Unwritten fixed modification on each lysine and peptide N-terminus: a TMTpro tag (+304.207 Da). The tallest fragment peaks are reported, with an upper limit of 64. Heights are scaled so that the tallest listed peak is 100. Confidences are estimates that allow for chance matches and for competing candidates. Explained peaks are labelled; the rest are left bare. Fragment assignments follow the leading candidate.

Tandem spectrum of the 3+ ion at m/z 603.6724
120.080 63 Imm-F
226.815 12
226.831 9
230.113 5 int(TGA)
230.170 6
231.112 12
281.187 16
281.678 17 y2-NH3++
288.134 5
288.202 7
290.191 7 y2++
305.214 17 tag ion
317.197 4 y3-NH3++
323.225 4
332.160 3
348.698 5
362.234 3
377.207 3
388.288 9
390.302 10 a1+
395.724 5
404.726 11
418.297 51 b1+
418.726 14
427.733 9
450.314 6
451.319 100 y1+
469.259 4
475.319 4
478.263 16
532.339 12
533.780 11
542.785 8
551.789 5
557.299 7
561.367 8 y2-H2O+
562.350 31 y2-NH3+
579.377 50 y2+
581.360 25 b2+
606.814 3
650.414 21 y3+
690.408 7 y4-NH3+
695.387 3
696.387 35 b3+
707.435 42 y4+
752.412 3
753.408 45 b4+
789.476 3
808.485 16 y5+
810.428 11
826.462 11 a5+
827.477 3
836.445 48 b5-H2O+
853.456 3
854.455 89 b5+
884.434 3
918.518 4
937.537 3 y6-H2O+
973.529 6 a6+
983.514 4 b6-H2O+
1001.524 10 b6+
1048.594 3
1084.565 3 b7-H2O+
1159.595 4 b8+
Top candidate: IYDGTFTGAQK
Assignment confidence: very high, 99%
Modified residues: only the fixed ones
Chemical formula: C70[13C]14H131N15[15N]4O24
Calculated monoisotopic mass: 1807.9965 Da
Source protein: Putative Purine nucleoside phosphorylase (Bd0140, Q6MRE7)
Residues: 104-114
Observed mass: 1807.995 Da
Residues whose order the peaks leave open: none

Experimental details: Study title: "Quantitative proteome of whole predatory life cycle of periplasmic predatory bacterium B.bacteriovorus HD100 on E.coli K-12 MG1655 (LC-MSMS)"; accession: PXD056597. Organism of origin: Bdellovibrio bacteriovorus HD100. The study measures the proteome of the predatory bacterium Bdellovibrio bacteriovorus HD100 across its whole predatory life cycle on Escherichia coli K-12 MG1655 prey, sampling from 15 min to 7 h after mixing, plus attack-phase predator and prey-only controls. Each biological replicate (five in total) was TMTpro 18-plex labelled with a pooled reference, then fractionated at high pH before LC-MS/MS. Experimental condition: strain: HD100 and K-12 MG1655; material: cell pellet; genotype: wild type; medium: Ca/HEPES buffer. Digestion protease: trypsin. The peptides were measured on Orbitrap Fusion Lumos.